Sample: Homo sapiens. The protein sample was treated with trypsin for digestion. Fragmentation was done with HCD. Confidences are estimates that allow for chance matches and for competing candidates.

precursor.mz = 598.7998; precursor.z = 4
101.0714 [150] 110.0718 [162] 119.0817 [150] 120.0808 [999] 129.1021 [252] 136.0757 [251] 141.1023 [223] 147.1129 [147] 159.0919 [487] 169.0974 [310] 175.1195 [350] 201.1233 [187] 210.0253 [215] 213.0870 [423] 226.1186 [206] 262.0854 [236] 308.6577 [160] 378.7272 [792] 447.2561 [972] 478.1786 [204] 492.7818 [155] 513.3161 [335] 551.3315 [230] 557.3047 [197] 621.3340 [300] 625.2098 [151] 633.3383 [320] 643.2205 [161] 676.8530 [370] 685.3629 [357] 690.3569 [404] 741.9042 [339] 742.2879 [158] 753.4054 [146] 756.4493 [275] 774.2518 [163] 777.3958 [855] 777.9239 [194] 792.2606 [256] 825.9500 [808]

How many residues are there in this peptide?
It has 20 residues.

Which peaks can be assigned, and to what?
175.12 -> y(1); 513.32 -> y(4); 756.45 -> y(6); 378.73 -> y(6)++; 492.78 -> y(8)++; 557.30 -> y(9)++; 621.33 -> y(10)++; 685.36 -> y(11)++; 741.90 -> y(12)++; 825.95 -> y(14)++; 262.09 -> b(2); 643.22 -> b(5); 742.29 -> b(6); 676.85 -> y(11)-NH3++; 478.18 -> b(4)-H2O; 625.21 -> b(5)-H2O; 141.10 -> int. PA-CO; 169.10 -> int. PA; 226.12 -> int. PQ; 101.07 -> imm. Q; 120.08 -> imm. F

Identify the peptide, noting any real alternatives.
TC[+57.0215]FSM[+15.9949]VPALQQELDSRPQLR
Estimated confidence: confident

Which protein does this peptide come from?
Isochorismatase domain-containing protein 2 (ISOC2, Q96AB3), residues 83 to 102.

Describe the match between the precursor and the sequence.
The m/z calculates to 598.7992, so the error is +1.1 ppm.

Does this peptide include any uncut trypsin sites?
Zero.

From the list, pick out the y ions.
y1, y4, y6, y8, y9, y10, y11, y12 and y14.